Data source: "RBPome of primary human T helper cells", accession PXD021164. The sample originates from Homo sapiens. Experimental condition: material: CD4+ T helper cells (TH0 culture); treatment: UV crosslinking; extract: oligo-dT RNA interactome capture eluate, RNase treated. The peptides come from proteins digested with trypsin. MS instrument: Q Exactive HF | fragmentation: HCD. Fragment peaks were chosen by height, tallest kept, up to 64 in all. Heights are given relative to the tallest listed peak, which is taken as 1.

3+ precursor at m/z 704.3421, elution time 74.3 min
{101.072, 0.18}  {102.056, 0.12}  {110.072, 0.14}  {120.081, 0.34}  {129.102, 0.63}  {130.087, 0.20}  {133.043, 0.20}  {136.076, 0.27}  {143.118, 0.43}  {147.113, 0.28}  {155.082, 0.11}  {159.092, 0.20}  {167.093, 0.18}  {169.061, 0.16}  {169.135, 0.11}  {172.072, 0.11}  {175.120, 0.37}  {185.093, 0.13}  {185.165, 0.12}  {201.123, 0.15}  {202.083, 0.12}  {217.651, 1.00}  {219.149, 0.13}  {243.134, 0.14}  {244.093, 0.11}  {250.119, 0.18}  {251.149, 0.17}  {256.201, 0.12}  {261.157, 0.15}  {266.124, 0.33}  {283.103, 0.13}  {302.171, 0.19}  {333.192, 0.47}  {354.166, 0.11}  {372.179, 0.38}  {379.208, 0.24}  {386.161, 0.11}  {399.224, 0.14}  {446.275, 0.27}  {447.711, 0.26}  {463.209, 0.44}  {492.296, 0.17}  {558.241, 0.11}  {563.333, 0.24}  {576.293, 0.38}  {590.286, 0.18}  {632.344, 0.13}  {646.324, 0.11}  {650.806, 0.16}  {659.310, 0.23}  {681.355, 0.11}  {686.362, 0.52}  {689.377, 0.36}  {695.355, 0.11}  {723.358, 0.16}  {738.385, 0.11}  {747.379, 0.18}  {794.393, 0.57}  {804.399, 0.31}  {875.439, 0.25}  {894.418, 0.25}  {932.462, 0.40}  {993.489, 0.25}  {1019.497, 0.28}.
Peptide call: AH(cam)ILAC(cam)APSNSGADLLC(cam)QR
Estimated confidence: 0.55
Next best: (cam)-AHILAC(cam)APSNSGADLLC(cam)QR (prob. 0.20); none of these (prob. 0.25)
Localization is not certain.
Fragment assignments (first sequence):
immonium Q 101.072
immonium H 110.072
immonium C(cam) 133.043
y1 175.120
int. GAD 244.093
b2 266.124
b3 379.208
y3 463.209
b4 492.296
b5 563.333
y4 576.293
b11++ 590.286
y12-NH3++ 650.806
y12++ 659.310
y5 689.377
b6 723.358
b7 794.393
y6 804.399
y7 875.439
y8 932.462
y9 1019.497